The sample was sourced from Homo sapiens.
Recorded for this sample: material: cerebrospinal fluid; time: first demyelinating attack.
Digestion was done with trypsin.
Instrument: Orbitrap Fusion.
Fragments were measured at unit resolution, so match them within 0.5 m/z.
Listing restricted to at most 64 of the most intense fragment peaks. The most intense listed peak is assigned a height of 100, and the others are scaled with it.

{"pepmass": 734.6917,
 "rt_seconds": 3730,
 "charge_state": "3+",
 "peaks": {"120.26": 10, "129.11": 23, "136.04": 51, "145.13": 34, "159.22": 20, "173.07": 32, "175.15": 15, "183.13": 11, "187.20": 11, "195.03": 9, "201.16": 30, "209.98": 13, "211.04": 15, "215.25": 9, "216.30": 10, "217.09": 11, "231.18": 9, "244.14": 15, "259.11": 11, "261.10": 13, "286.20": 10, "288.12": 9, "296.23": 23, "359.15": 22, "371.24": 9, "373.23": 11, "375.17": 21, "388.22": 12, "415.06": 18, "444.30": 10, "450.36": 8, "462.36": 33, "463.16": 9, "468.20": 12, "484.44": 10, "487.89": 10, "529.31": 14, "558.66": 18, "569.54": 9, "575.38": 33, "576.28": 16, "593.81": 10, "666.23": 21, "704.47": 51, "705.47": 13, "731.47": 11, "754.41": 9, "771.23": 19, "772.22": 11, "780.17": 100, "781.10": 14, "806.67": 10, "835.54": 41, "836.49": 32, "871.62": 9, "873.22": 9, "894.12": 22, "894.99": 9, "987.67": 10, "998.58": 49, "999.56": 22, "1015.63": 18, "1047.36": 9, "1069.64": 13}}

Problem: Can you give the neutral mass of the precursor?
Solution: Take the m/z, subtract 1.00728, multiply what remains by 3, and you get 2201.053 Da.

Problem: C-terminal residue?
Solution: That is arginine (R).

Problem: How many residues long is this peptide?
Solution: Length: 20 residues.

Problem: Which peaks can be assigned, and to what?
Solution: 175.15 = y1 +R, 288.12 = y2 +L, 375.17 = y3 +S, 462.36 = y4 +S, 575.38 = y5 +L, 704.47 = y6 +E, 835.54 = y7 +M, 998.58 = y8 +Y, 1069.64 = y9 +A, 201.16 = b2 +VT, 444.30 = y4-H2O, 183.13 = b2-H2O, 296.23 = b3-H2O, 173.07 = a2, 286.20 = a3, 136.04 = imm. Y, 576.28 = y5 M+1, 705.47 = y6 M+1, 999.56 = y8 M+1

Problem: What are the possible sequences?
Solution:
1) VTITADESTNTAYMELSSLR - 99%

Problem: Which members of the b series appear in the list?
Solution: b2.

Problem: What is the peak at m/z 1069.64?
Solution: The signal at m/z 1069.64 is annotated y9: the last 9 residues (AYMELSSLR), charge 1+.